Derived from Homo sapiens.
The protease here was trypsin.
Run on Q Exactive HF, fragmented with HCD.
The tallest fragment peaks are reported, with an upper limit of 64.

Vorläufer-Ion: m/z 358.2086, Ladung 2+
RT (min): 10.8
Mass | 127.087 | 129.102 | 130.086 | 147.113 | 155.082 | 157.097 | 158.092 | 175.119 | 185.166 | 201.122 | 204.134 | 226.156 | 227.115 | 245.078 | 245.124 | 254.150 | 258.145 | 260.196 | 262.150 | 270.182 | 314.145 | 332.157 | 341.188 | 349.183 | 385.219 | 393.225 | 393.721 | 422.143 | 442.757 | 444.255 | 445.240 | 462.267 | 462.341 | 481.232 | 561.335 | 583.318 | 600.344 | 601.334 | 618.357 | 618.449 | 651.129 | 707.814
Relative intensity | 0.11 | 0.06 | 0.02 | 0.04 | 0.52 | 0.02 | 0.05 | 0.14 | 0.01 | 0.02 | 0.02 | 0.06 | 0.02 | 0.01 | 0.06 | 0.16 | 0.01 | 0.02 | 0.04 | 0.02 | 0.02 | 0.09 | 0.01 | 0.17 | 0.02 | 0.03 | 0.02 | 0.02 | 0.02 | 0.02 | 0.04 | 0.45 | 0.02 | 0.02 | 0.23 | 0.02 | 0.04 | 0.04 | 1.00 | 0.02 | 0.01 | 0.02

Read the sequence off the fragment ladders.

A neutral mass of 714.403 Da follows from the precursor at m/z 358.2086 with charge 2+.

The y-ion series, read from the C-terminus, with a start of 19.018 (water plus a proton):
y1 175.119: +156.101 = R
y2 262.150: +87.031 = S
y3 349.183: +87.033 = S
y4 462.267: +113.084 = L/I
y5 561.335: +99.068 = V
y6 618.357: +57.022 = G
Interval from the last y ion to the full peptide (MH+): 97.05 = P

Start at 1.007 (a proton) and follow the b series from the N-terminus:
b2 155.082: +154.075 = a gap consistent with G + P
b3 254.150: +99.068 = V

For the matched peptide, PGVLSSR, the calculated mass is 714.402 Da. Caveat: nothing in these steps tells L from I.

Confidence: 0.99
Peak annotations: a(2) = 127.087; internal GV-CO = 129.102; b(2) = 155.082; internal GV = 157.097; y(1)-NH3 = 158.092; y(1) = 175.119; internal LS = 201.122; a(3) = 226.156; y(2)-NH3 = 245.124; b(3) = 254.150; y(2) = 262.150; internal GVL = 270.182; y(3)-NH3 = 332.157; y(3) = 349.183; y(4)-H2O = 444.255; y(4)-NH3 = 445.240; y(4) = 462.267; y(5) = 561.335; y(6)-H2O = 600.344; y(6)-NH3 = 601.334; y(6) = 618.357